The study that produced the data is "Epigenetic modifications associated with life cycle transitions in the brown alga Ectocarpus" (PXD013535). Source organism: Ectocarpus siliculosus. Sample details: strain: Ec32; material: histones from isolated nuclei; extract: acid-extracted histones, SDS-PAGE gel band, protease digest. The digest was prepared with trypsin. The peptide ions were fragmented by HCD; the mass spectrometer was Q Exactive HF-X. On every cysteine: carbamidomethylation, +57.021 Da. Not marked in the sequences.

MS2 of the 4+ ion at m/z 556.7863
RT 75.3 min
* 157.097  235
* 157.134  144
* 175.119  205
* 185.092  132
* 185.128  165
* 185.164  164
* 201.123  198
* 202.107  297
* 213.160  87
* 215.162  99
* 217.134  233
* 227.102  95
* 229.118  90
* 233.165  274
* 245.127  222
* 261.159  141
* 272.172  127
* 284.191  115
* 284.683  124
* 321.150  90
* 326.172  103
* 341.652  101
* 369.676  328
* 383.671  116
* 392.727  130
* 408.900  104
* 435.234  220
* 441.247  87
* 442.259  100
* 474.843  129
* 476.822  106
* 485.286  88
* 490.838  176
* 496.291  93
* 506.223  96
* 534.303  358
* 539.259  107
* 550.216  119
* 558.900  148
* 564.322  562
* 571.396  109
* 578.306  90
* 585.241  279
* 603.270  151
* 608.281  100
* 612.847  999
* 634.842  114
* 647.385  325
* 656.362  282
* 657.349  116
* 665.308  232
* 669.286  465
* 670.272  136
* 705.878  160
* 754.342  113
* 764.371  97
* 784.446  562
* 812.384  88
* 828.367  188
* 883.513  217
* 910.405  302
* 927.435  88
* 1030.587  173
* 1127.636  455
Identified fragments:
175.119	y(1)+
272.172	y(2)+
435.234	y(3)+
534.303	y(4)+
647.385	y(5)+
784.446	y(6)+
392.727	y(6)++
883.513	y(7)+
442.259	y(7)++
1030.587	y(8)+
1127.636	y(9)+
564.322	y(9)++
612.847	y(10)++
408.900	y(10)+++
656.362	y(11)++
506.223	b(4)+
669.286	b(5)+
383.671	b(6)++
157.097	int SP-CO
185.092	int SP
185.164	int IV-CO
213.160	int IV
217.134	int PF-CO
245.127	int PF
441.247	int PPFV
578.306	int PPFVH
Likeliest peptide: FKDDYPFSPPFVHIVYPR [99%]
Molecular formula: C110H150N24O26
Error: +0.4 ppm
Explained intensity: 55%
Bonds covered: 14 of 17
Source protein: UBC core domain-containing protein (Esi_0013_0104, D8LEA1)
Protein positions: 256-273
Species: Ectocarpus siliculosus
Residues whose order the peaks leave open: F1-D4